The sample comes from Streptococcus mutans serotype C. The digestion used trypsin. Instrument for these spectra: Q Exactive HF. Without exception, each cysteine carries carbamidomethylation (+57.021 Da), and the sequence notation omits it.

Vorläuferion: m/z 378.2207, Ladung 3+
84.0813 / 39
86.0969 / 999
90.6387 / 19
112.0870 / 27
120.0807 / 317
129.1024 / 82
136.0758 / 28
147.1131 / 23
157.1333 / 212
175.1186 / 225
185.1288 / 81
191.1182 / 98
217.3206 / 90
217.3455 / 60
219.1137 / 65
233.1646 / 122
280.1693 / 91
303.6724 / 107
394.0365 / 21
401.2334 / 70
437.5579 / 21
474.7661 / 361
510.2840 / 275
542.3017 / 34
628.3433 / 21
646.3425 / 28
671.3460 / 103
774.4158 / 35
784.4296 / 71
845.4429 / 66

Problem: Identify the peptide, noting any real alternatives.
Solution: LAFIELRDR
Assignment confidence: 0.99

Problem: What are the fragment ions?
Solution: 175.1186 (y1), 280.1693 (y4^2+), 401.2334 (y6^2+), 474.7661 (y7^2+), 510.2840 (y8^2+), 185.1288 (b2), 542.3017 (y4-17), 671.3460 (y5-17), 784.4296 (y6-17), 157.1333 (a2), 191.1182 (int(AF-28)), 219.1137 (int(AF)), 86.0969 (immonium L/I), 112.0870 (immonium R-17), 120.0807 (immonium F)